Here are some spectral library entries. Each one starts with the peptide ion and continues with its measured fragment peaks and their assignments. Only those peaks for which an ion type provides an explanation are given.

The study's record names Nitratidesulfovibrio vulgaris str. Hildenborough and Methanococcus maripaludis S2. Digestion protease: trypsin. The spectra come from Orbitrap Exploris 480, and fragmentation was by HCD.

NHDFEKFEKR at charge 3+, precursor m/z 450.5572
102.055 9 immonium E
110.072 22 immonium H
112.087 2 immonium R-NH3
120.081 33 immonium F
175.119 31 y1+
224.114 8 a2+
235.083 28 b2-NH3+
235.109 9 int. DF-CO
240.135 17 int. EK-H2O
249.124 4 int. FE-CO
252.110 37 b2+
258.146 2 int. EK
263.104 5 int. DF
277.120 3 int. FE
286.188 3 y2-NH3+
290.167 24 y4++
303.215 40 y2+
345.701 8 y5-NH3++
349.126 4 b3-H2O+
350.111 13 b3-NH3+
354.214 18 y5++
367.137 22 b3+
392.145 3 int. DFE
400.164 2 int. HDF
405.213 2 int. FEK
409.731 6 y6-H2O++
412.545 55 y9+++
414.248 6 y3-H2O+
418.738 6 y6++
432.257 54 y3+
444.555 5 precursor-H2O+++
444.884 55 precursor-NH3+++
486.209 4 a4+
492.271 21 y7++
497.179 9 b4-NH3+
514.205 15 b4+
529.206 5 int. HDFE
540.777 5 y8-H2O++
541.274 10 y8-NH3++
549.784 46 y8++
579.326 100 y4+
588.275 2 b9++
615.257 3 a5+
618.313 13 y9++
626.223 11 b5-NH3+
643.248 21 b5+
707.422 21 y5+
754.315 3 b6-NH3+
771.349 4 b6+
836.467 8 y6+
983.541 3 y7+
Conf.: strong, 90%

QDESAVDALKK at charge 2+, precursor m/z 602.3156
101.071 9 a1+
102.055 9 immonium E
129.102 32 y1-H2O+
130.086 6 y1-NH3+
147.113 14 y1+
159.077 2 int. SA
199.072 7 int. ES-H2O
216.098 4 a2+
217.082 3 int. ES
226.083 6 b2-H2O+
227.066 14 b2-NH3+
242.186 4 int. LK
244.093 16 b2+
257.199 2 y2-H2O+
275.208 16 y2+
286.139 4 int. AVD
300.156 2 int. DAL
355.126 5 b3-H2O+
356.109 10 b3-NH3+
357.179 2 int. AVDA
372.735 1 y7++
373.135 7 b3+
388.293 6 y3+
399.225 2 int. VDAL
416.253 7 y8++
442.158 2 b4-H2O+
443.142 10 b4-NH3+
459.330 20 y4+
471.767 8 y9-H2O++
480.773 3 y9++
513.193 4 b5-H2O+
514.177 7 b5-NH3+
529.258 3 b10++
556.347 2 y5-H2O+
574.357 30 y5+
593.310 100 precursor-H2O++
612.270 3 b6-H2O+
613.250 4 b6-NH3+
673.425 31 y6+
727.292 11 b7-H2O+
728.279 4 b7-NH3+
744.463 25 y7+
798.327 12 b8-H2O+
799.317 4 b8-NH3+
813.483 2 y8-H2O+
831.497 31 y8+
911.414 11 b9-H2O+
942.523 5 y9-H2O+
960.539 24 y9+
1075.567 14 y10+
Conf.: very strong, 99%

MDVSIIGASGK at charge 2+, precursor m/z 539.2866
104.053 42 immonium M
129.102 13 y1-H2O+
130.087 2 y1-NH3+
145.060 1 int. SG
147.113 5 y1+
173.130 3 int. SI-CO
186.124 2 y2-H2O+
187.108 8 y2-NH3+
201.124 4 int. SI
204.135 7 y2+
215.104 2 int. DV
219.080 24 a2+
242.149 1 int. IGA
247.075 86 b2+
273.155 2 y3-H2O+
282.183 5 int. VSI-H2O
284.125 5 int. DVS-H2O
291.167 20 y3+
300.194 2 int. VSI
302.135 4 int. DVS
318.150 2 a3+
329.184 4 int. IGAS
346.144 13 b3+
362.203 9 y4+
371.229 3 int. SIIG
401.215 2 y5-H2O+
415.162 16 b4-H2O+
419.225 56 y5+
433.176 9 b4+
514.301 4 y6-H2O+
528.251 5 b5-H2O+
532.310 64 y6+
546.258 2 b5+
645.394 34 y7+
714.417 4 y8-H2O+
732.426 100 y8+
813.482 4 y9-H2O+
831.495 43 y9+
928.515 3 y10-H2O+
946.523 42 y10+
Conf.: very strong, 99%

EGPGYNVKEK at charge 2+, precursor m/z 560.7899
102.055 4 a1+
127.087 5 int. GP-CO
129.103 40 y1-H2O+
130.087 13 y1-NH3+
136.076 6 immonium Y
147.113 28 y1+
155.082 7 int. GP
159.077 3 a2+
169.062 6 b2-H2O+
187.072 4 b2+
228.172 2 int. VK
250.119 2 int. YN-CO
258.146 13 y2-H2O+
266.115 11 b3-H2O+
276.156 14 y2+
278.114 3 int. YN
318.146 2 int. PGY
323.136 17 b4-H2O+
386.239 3 y3-H2O+
390.716 3 y6++
404.252 18 y3+
432.189 5 int. PGYN
434.208 2 int. GYNV
458.749 8 y8-H2O++
459.249 8 y8-H2O++ M+1
467.755 100 y8++
471.259 3 int. NVKE
486.199 7 b5-H2O+
487.755 2 y9-NH3++
496.266 37 y9++
531.260 4 int. PGYNV
551.782 89 precursor-H2O++
617.365 33 y5+
659.351 2 int. PGYNVK
699.313 10 b7-H2O+
763.403 2 y6-NH3+
780.429 20 y6+
819.441 3 y7-H2O+
820.428 3 y7-NH3+
837.450 39 y7+
845.422 2 b8+
934.504 13 y8+
956.455 9 b9-H2O+
957.445 3 b9-NH3+
974.461 5 b9+
991.521 3 y9+
Conf.: very strong, 99%